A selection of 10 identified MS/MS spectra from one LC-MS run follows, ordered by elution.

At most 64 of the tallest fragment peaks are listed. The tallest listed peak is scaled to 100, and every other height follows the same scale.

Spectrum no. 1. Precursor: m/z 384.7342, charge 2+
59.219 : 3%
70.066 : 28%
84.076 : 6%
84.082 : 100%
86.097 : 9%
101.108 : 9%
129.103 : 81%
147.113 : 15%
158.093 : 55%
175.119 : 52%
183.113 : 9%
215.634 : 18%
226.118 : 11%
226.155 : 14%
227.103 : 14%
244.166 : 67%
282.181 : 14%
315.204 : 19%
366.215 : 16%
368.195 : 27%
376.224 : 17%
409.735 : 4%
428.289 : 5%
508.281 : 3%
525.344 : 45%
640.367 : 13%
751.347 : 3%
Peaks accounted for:
m/z 70.066: immonium P
m/z 84.082: immonium K-NH3
m/z 86.097: immonium L/I
m/z 101.108: a1
m/z 129.103: y1-H2O
m/z 147.113: y1
m/z 226.118: b2-H2O
m/z 226.155: y2-H2O
m/z 227.103: b2-NH3
m/z 244.166: y2
m/z 282.181: PLA internal
m/z 315.204: y3
m/z 376.224: prec-NH3++
m/z 428.289: y4
m/z 508.281: b5-NH3
m/z 525.344: y5
m/z 640.367: y6
Peptide call: KDPLAPK
Confidence: 99%
Mass error: -0.4 ppm | Source protein: High mobility group protein B2 (PF3D7_0817900, Q8IB14) | Order not shown by the fragments: none

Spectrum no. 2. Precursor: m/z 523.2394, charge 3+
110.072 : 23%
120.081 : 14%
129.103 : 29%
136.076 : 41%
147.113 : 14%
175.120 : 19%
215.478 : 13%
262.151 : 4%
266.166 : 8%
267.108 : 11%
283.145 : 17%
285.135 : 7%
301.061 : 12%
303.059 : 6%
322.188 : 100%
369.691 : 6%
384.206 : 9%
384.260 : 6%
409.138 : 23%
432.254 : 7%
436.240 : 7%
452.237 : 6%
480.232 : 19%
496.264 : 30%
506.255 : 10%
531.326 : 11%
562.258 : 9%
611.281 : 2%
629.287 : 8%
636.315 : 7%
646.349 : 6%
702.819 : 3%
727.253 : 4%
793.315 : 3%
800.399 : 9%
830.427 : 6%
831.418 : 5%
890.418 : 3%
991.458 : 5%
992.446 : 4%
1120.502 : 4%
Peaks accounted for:
m/z 110.072: immonium H
m/z 120.081: immonium F
m/z 129.103: y1-H2O
m/z 136.076: immonium Y
m/z 147.113: y1
m/z 266.166: y4++
m/z 283.145: a2
m/z 432.254: y3
m/z 531.326: y4
m/z 629.287: y10++
m/z 646.349: y5
m/z 702.819: y11++
m/z 793.315: b6
m/z 890.418: y7
m/z 991.458: y8
m/z 1120.502: y9
Peptide call: YFHETDEDVREK
Confidence: 99%
Mass error: +0.8 ppm | Source protein: Triosephosphate isomerase (TPI, Q7KQM0) | Order not shown by the fragments: R10-E11

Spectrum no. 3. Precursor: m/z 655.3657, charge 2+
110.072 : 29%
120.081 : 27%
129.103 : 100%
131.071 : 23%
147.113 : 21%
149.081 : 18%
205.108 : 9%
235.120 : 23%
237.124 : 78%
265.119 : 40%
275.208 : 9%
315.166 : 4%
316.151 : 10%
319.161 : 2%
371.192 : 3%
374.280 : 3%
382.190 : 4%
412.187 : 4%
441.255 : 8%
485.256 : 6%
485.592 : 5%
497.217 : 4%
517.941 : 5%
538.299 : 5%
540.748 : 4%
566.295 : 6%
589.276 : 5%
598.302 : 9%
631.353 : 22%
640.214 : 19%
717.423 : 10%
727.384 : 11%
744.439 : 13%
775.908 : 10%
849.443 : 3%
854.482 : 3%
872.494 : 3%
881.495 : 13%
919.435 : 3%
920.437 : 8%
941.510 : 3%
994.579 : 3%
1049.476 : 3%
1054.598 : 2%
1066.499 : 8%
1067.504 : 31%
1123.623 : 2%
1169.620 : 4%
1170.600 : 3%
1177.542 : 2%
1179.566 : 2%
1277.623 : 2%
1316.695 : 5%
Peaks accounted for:
m/z 110.072: immonium H
m/z 316.151: b3
m/z 441.255: y8++
m/z 538.299: a5
m/z 566.295: b5
m/z 631.353: y6
m/z 744.439: y7
m/z 881.495: y8
m/z 994.579: y9
m/z 1123.623: y10
Peptide call: SVEIHIGATNIR
Confidence: 90%
Mass error: +1.4 ppm | Source protein: CCAAT-box DNA binding protein subunit B (PF3D7_0618000, C6KT20) | Order not shown by the fragments: S1-V2, G7-R12

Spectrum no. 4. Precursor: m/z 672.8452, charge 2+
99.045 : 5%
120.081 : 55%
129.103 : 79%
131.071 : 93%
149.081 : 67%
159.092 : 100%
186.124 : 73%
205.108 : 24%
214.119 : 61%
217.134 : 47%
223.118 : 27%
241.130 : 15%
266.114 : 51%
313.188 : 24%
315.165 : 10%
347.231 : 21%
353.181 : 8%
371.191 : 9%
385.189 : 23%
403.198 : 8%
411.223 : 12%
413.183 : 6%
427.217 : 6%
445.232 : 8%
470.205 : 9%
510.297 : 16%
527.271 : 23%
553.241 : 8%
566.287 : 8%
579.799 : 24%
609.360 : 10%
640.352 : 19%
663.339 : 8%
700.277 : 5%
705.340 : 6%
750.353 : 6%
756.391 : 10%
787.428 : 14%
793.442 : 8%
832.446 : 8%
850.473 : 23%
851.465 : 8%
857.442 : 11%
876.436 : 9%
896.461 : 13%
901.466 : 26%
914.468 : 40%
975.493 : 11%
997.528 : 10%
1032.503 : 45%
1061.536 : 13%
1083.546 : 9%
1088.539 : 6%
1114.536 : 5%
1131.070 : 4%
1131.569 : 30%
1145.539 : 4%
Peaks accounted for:
m/z 120.081: immonium F
m/z 186.124: a2
m/z 214.119: b2
m/z 313.188: b3
m/z 527.271: y5
m/z 566.287: y10++
m/z 640.352: y6
m/z 705.340: b6
m/z 787.428: y7
m/z 901.466: y8
m/z 1032.503: y9
m/z 1114.536: y10-NH3
m/z 1131.569: y10
Peptide call: NVVMNFLSAHGR
Confidence: 99%
Mass error: -0.7 ppm | Source protein: Signal peptidase complex subunit 2 (SPC25, Q9NFA0) | Order not shown by the fragments: N1-V2, S8-R12

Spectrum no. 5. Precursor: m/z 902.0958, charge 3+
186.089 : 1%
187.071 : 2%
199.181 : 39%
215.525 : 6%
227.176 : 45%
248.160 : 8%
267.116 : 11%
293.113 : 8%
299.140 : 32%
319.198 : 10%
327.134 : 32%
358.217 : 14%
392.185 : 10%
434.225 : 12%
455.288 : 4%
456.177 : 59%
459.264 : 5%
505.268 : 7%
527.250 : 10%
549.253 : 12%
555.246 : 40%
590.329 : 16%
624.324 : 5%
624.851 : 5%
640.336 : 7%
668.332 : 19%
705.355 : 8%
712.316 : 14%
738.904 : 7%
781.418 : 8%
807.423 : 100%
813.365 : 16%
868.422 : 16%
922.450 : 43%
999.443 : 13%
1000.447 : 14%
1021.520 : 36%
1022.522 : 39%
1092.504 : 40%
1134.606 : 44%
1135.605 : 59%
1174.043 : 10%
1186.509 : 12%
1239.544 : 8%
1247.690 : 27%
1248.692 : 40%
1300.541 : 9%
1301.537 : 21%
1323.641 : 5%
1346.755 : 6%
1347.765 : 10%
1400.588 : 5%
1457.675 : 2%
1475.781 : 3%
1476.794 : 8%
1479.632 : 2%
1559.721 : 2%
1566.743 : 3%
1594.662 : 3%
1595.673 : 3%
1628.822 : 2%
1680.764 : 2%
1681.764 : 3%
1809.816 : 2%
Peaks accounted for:
m/z 199.181: a2
m/z 227.176: b2
m/z 358.217: b3
m/z 590.329: y5
m/z 705.355: y6
m/z 868.422: y7
m/z 1000.447: b16++
m/z 1092.504: y18++
m/z 1174.043: y19++
m/z 1239.544: y20++
m/z 1323.641: y11
m/z 1566.743: y13
m/z 1680.764: y14
m/z 1681.764: y14 isotope
m/z 1809.816: y15
Peptide call: LIMYPYNENNENKNVYDSTLNR
Confidence: 90%
Mass error: +2.1 ppm | Source protein: Importin alpha re-exporter, putative (PF3D7_0932800, Q8I2I8) | Order not shown by the fragments: P5-N7, N10-E11, N12-V15, S18-R22
Probably mixed in: YYEVILVDPNHNAVR (2+, m/z 901.47): b2 327.134, b3 456.177, b4 555.246, b5 668.332, b6 781.418, y7 807.423, y8 922.450, y9 1021.520, y10 1134.606, y11 1247.690, y12 1346.755

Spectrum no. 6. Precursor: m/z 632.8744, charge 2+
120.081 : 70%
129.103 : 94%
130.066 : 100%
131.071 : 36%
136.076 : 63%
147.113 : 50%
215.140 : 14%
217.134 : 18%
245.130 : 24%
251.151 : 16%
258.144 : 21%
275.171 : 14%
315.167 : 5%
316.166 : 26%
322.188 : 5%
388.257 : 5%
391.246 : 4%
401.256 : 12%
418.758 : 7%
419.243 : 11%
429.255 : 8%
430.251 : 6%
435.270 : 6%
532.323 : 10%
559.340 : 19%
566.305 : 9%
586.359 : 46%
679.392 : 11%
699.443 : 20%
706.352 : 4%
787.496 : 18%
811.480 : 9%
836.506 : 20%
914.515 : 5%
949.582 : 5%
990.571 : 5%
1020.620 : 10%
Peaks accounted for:
m/z 120.081: immonium F
m/z 129.103: y1-H2O
m/z 147.113: y1
m/z 215.140: TL internal
m/z 217.134: a2
m/z 245.130: b2
m/z 251.151: LH internal
m/z 258.144: y2-NH3
m/z 275.171: y2
m/z 316.166: b3
m/z 322.188: ALH internal
m/z 388.257: y3
m/z 401.256: a4
m/z 418.758: y7++
m/z 419.243: PALH internal
m/z 429.255: b4
m/z 430.251: b8-H2O++
m/z 435.270: ALHL internal
m/z 532.323: PALHL internal
m/z 559.340: y10++
m/z 566.305: b5
m/z 586.359: y5
m/z 679.392: b6
m/z 699.443: y6
m/z 836.506: y7
m/z 949.582: y8
m/z 990.571: b9
m/z 1020.620: y9
Peptide call: FPALHLPTLQK
Confidence: 99%
Mass error: +0.2 ppm | Source protein: 60S ribosomal protein L18a (PF3D7_1341200, Q8IDS6) | Order not shown by the fragments: P7-T8

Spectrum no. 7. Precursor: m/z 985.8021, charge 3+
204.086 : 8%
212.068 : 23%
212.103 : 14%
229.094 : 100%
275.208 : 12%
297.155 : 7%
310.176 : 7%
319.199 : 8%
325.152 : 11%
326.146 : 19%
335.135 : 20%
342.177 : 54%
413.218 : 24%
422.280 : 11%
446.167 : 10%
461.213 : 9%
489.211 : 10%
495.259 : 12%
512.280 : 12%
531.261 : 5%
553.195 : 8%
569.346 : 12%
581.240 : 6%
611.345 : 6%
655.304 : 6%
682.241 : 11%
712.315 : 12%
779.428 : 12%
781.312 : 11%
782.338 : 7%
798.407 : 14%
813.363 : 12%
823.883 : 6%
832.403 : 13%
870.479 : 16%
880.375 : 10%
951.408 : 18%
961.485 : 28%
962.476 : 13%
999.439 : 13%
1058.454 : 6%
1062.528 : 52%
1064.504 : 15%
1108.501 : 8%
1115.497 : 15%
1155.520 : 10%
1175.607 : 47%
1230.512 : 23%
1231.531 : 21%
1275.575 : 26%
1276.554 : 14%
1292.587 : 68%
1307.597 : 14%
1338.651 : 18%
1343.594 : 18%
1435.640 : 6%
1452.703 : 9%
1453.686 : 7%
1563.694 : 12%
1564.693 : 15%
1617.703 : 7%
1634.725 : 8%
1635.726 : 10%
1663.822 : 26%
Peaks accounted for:
m/z 212.068: b2-NH3
m/z 212.103: PN internal
m/z 229.094: b2
m/z 275.208: y2
m/z 325.152: b3-NH3
m/z 326.146: PNN internal
m/z 342.177: b3
m/z 413.218: b4
m/z 422.280: y3
m/z 489.211: PNNY internal
m/z 495.259: b5-NH3
m/z 512.280: b5
m/z 569.346: y4
m/z 611.345: b6
m/z 798.407: y6
m/z 823.883: y13-NH3++
m/z 832.403: y13++
m/z 961.485: y7
m/z 1062.528: y8
m/z 1108.501: y18++
m/z 1175.607: y9
m/z 1275.575: b12-NH3
m/z 1292.587: b12
m/z 1307.597: y22++
m/z 1338.651: y10
m/z 1452.703: y11
m/z 1617.703: b15
m/z 1663.822: y13
Peptide call: NNIAVVEHDNGEPNNYLTYNDFFKK
Confidence: 99%
Mass error: +0.3 ppm | Source protein: Acyl-CoA synthetase (PF3D7_0731600, Q8I6Z1) | Order not shown by the fragments: H8-E12, P13-N14, N20-D21

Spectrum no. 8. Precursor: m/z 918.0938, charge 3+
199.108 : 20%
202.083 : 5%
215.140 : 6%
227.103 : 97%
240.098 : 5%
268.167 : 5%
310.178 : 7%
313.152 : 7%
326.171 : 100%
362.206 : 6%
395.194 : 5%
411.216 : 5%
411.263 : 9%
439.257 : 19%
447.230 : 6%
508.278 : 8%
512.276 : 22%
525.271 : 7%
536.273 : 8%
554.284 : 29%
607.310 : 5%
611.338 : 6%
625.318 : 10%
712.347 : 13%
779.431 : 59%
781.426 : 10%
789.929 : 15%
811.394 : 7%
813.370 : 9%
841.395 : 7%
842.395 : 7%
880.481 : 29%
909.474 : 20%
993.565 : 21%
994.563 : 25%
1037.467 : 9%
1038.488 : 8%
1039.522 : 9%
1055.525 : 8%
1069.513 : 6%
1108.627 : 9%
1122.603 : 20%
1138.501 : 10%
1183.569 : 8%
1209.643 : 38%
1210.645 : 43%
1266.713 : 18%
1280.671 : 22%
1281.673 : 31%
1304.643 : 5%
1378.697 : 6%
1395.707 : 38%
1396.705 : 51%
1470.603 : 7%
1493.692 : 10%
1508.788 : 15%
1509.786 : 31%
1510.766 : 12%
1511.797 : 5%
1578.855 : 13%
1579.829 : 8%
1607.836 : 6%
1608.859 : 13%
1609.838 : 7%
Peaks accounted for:
m/z 202.083: b2
m/z 362.206: y3
m/z 525.271: y4
m/z 1037.467: y8
m/z 1138.501: y9
m/z 1183.569: b10
m/z 1378.697: b12-H2O
m/z 1396.705: b12
m/z 1470.603: y12
Peptide call: NSIHNLNLYNVNSMTFDSYYTNK
Confidence: 90%
Mass error: -0.1 ppm | Source protein: SANT domain-containing protein (PF3D7_1225200, Q8I5G5) | Order not shown by the fragments: N1-S2, I3-N10, S13-M14, F16-Y19, T21-K23

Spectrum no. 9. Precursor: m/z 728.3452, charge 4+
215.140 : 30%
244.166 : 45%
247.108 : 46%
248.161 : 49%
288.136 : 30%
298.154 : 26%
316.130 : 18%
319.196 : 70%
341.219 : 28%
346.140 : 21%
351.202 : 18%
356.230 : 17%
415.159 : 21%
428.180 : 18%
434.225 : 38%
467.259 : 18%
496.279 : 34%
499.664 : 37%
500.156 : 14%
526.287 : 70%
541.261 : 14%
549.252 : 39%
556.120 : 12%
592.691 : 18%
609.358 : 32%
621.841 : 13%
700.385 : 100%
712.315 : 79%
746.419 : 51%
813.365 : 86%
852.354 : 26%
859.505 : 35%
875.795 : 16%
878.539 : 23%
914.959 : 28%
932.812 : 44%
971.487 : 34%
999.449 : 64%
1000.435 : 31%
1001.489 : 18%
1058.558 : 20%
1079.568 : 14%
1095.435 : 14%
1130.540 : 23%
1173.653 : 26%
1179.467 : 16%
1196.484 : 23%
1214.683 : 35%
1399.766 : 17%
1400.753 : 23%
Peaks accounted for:
m/z 298.154: b2-NH3
m/z 341.219: NLI internal
m/z 428.180: PESN internal
m/z 467.259: y12+++
m/z 496.279: y4
m/z 541.261: PESNL internal
m/z 609.358: y5
m/z 700.385: y12++
m/z 746.419: y6
m/z 852.354: b7
m/z 859.505: y7
m/z 1095.435: b9
m/z 1173.653: y10
m/z 1179.467: b10-NH3
m/z 1196.484: b10
m/z 1399.766: y12
Peptide call: WKGYSDDENTWEPESNLIHLTTFK
Confidence: 90%
Mass error: +0.3 ppm | Source protein: Heterochromatin protein 1 (PF3D7_1220900, Q8I5K4) | Order not shown by the fragments: W1-D7, E8-N9, W11-E12, P13-E14, S15-L17, T21-K24

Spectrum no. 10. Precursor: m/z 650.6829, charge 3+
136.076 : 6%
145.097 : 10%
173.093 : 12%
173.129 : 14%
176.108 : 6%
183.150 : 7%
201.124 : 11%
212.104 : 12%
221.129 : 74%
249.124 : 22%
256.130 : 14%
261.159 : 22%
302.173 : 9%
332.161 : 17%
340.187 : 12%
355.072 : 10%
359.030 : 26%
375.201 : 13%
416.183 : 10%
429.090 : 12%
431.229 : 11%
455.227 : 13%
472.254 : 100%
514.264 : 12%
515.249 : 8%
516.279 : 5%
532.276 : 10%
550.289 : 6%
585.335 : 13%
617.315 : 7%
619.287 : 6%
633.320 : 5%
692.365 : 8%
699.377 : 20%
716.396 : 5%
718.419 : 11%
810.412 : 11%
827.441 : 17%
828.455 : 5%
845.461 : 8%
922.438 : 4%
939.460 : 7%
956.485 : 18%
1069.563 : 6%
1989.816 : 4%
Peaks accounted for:
m/z 145.097: a2
m/z 173.093: b2
m/z 173.129: LS-CO internal
m/z 201.124: LS internal
m/z 212.104: PN internal
m/z 221.129: TF-CO internal
m/z 249.124: TF internal
m/z 256.130: b3-H2O
m/z 261.159: y2
m/z 375.201: y3
m/z 455.227: y4-NH3
m/z 472.254: y4
m/z 516.279: b5-H2O
m/z 585.335: y5
m/z 699.377: y6
m/z 716.396: b7-H2O
m/z 810.412: y7-NH3
m/z 827.441: y7
m/z 939.460: y8-NH3
m/z 956.485: y8
m/z 1069.563: y9
Peptide call: ATTFLLSFLEQNLPNNK
Confidence: 99%
Mass error: +0.5 ppm | Source protein: Nucleolar protein 56 (PF3D7_1118500, Q8III3) | Order not shown by the fragments: A1-T2, T3-F8, N16-K17

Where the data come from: Biological source: Plasmodium falciparum 3D7. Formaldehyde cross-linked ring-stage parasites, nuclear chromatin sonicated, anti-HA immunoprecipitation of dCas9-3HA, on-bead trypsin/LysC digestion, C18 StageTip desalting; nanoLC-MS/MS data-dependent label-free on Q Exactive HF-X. Conditions of this sample: strain: 3D7. Proteins were proteolysed with trypsin. Acquisition details: instrument Q Exactive HF-X, fragmentation HCD.